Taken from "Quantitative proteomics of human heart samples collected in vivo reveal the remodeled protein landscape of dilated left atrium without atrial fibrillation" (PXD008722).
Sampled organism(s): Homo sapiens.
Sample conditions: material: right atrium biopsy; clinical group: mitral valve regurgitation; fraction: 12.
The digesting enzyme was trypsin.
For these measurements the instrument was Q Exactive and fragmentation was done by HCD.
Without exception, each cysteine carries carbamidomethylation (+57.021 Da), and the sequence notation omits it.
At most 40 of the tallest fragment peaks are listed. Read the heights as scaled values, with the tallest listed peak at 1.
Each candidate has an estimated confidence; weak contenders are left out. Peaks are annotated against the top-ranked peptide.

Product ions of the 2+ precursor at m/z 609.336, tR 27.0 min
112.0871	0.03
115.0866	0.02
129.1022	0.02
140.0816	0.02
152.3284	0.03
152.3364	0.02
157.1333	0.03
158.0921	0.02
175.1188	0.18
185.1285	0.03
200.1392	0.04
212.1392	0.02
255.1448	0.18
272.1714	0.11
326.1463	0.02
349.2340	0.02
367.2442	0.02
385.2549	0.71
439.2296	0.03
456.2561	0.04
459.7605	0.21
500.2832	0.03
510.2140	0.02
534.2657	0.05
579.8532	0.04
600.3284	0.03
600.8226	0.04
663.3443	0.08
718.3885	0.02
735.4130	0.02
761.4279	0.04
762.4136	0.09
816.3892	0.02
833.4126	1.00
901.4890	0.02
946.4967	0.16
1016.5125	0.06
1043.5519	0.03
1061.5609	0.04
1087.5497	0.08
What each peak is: 175.1188 is y1 | 272.1714 is y2 | 385.2549 is y3 | 500.2832 is y4 | 663.3443 is y5 | 762.4136 is y6 | 459.7605 is y7++ | 185.1285 is b2 | 456.2561 is b4 | 718.3885 is b6 | 833.4126 is b7 | 946.4967 is b8 | 1043.5519 is b9 | 158.0921 is y1-NH3 | 255.1448 is y2-NH3 | 367.2442 is y3-H2O | 901.4890 is y7-NH3 | 1016.5125 is y8-NH3 | 1087.5497 is y9-NH3 | 439.2296 is b4-NH3 | 816.3892 is b7-NH3 | 157.1333 is a2 | 600.3284 is p-H2O++ | 600.8226 is p-NH3++ | 534.2657 is int. DRVY | 112.0871 is Imm-R-NH3
Ranking:
* IADRVYDIPR, almost certain, 99%
Modifications: none
Chemical formula: C54H88N16O16
Theoretical neutral mass: 1216.6564 Da
Share of listed intensity explained: 90%
Bond coverage: 8 of 9
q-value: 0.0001
Protein's organism: Homo sapiens
Precursor neutral mass: 1216.657 Da
Order taken from the database: I1-A2